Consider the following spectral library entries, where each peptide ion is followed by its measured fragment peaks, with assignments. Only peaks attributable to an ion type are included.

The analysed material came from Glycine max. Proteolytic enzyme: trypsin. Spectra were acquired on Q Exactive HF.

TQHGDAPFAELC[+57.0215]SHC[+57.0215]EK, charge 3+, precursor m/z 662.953
147.113   17 = y1
201.087   16 = AE internal
217.134   20 = PF-CO internal
225.098   12 = SH internal
230.114   14 = b2
245.128   15 = PF internal
258.144   11 = y2-H2O
276.155   8 = y2
298.097   12 = HC[+57.0215] internal
310.115   28 = HGD internal
345.155   13 = b7-H2O^2+
349.162   10 = b3-H2O
354.160   39 = b7^2+
367.121   8 = C[+57.0215]SH-H2O internal
367.173   24 = b3
381.151   49 = HGDA internal
385.128   20 = C[+57.0215]SH internal
410.658   15 = y6^2+
427.694   17 = b8^2+
436.185   65 = y3
445.210   11 = PFAE internal
463.214   11 = b9^2+
467.201   11 = y7^2+
522.718   6 = y8-H2O^2+
539.220   25 = b5
545.161   12 = C[+57.0215]SHC[+57.0215] internal
573.243   39 = y4
582.261   13 = a6
592.249   16 = b6-H2O
610.257   100 = b6
660.277   60 = y5
689.304   12 = y11^2+
820.306   94 = y6
854.378   37 = b8
879.373   12 = y15^2+
925.417   19 = b9
933.392   57 = y7
1044.420   13 = y8-H2O
1054.468   27 = b10
1062.439   33 = y8
1133.477   35 = y9
1377.594   12 = y11
Probability: 0.99

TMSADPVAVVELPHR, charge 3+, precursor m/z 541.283
131.081   9 = SA-CO internal
143.117   9 = VA-CO internal
159.076   14 = SA internal
169.133   50 = PV-CO internal
171.112   8 = VA internal
175.119   43 = y1
197.128   34 = PV internal
201.123   15 = VE-CO internal
205.100   100 = a2
213.086   8 = DP internal
229.118   11 = VE internal
233.095   27 = b2
235.118   9 = PH internal
243.133   10 = EL internal
268.165   37 = PVA internal
274.103   22 = SAD internal
295.151   9 = y2-NH3
312.155   13 = DPV internal
367.234   17 = PVAV internal
371.156   13 = SADP internal
383.192   15 = ADPV internal
392.202   19 = y3-NH3
409.230   69 = y3
488.183   10 = b5-H2O
506.191   14 = b5
522.314   49 = y4
603.246   7 = b6
651.356   68 = y5
702.315   7 = b7
750.423   80 = y6
755.339   7 = b8-H2O
773.351   10 = b8
831.481   35 = y7-H2O
849.493   58 = y7
920.529   75 = y8
1019.605   9 = y9
Probability: 0.99